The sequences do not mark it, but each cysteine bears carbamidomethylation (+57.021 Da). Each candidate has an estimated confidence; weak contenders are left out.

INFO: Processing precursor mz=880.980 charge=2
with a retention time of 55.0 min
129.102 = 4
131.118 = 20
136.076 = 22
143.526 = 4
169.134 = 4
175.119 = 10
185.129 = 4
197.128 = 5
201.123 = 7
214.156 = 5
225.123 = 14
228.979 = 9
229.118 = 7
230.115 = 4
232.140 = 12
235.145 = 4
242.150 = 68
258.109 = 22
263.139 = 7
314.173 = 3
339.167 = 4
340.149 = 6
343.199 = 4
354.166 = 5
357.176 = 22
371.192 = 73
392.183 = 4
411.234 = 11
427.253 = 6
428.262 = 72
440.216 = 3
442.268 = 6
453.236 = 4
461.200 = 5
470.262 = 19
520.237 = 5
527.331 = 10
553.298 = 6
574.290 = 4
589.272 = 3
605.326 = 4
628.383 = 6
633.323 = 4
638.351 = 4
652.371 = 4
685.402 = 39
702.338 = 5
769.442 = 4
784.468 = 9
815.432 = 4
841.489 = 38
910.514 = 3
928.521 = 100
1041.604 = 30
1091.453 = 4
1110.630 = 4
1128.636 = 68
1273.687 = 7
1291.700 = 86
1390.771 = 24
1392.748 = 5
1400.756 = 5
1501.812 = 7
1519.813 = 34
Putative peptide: IQEVYSISGVGTVPVGR
Reliability: 0.99
Competing matches: none in contention
Modifications: none
Chemical formula: C78H129N21O25
Matched intensity: 89%
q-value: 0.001
Peptide ends: one end was not made by the enzyme
Fragment assignments: 136.076 -> imm Y, 169.134 -> int. VP-CO, 175.119 -> y1, 197.128 -> int. VP, 201.123 -> int. SI, 214.156 -> a2, 225.123 -> b2-NH3, 229.118 -> int. EV, 230.115 -> int. QE-CO, 232.140 -> y2, 235.145 -> int. VY-CO, 242.150 -> b2, 258.109 -> int. QE, 263.139 -> int. VY, 339.167 -> int. QEV-H2O, 343.199 -> a3, 354.166 -> b3-NH3, 357.176 -> int. QEV, 371.192 -> b3, 392.183 -> int. EVY, 411.234 -> y4-NH3, 428.262 -> y4, 442.268 -> a4, 453.236 -> b4-NH3, 470.262 -> b4, 520.237 -> int. QEVY, 527.331 -> y5, 605.326 -> a5, 628.383 -> y6, 633.323 -> b5, 685.402 -> y7, 784.468 -> y8, 815.432 -> b7-H2O, 841.489 -> y9, 910.514 -> y10-H2O, 928.521 -> y10, 1041.604 -> y11, 1110.630 -> y12-H2O, 1128.636 -> y12, 1273.687 -> y13-H2O, 1291.700 -> y13, 1390.771 -> y14, 1501.812 -> y15-H2O, 1519.813 -> y15

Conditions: Experimental condition: organism: Metallosphaera javensis; material: whole cells; treatment: none (host monoculture). Protease for the digest: trypsin. Instrument: Orbitrap Exploris 480; fragmentation: HCD.